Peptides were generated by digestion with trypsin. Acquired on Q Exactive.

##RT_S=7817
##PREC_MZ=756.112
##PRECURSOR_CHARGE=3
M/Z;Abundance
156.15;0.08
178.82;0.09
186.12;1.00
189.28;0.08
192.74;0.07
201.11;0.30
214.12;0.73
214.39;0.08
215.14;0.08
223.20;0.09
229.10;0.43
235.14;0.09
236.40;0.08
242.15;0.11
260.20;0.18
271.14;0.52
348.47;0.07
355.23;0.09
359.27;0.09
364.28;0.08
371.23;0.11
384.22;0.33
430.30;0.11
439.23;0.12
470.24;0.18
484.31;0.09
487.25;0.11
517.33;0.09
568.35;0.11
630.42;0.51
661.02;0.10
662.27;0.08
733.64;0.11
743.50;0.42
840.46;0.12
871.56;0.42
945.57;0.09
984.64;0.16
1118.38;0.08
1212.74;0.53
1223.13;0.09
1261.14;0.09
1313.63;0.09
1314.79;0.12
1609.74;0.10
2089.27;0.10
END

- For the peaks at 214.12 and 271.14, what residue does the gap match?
  A residue mass of 57.02, that of glycine (G), matches the observed gap of 57.02.

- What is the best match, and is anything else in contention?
  NVGLIAGGTGITPMLQIISAVIK (99%)

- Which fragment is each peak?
  186.12 [a2]; 201.11 [internal PM-CO]; 214.12 [b2]; 215.14 [internal IT]; 229.10 [internal PM]; 242.15 [internal LQ]; 260.20 [y2]; 271.14 [b3]; 355.23 [internal LQI]; 359.27 [y3]; 371.23 [internal ISAV]; 384.22 [b4]; 430.30 [y4]; 470.24 [internal PMLQ]; 484.31 [y9-NH3^2]; 517.33 [y5]; 568.35 [b6]; 630.42 [y6]; 743.50 [y7]; 840.46 [b10]; 871.56 [y8]; 984.64 [y9]; 1212.74 [y11]

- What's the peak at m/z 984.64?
  m/z 984.64 corresponds to y9, i.e. the last 9 residues (LQIISAVIK), charge 1+.

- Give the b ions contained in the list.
  b2, b3, b4, b6 and b10.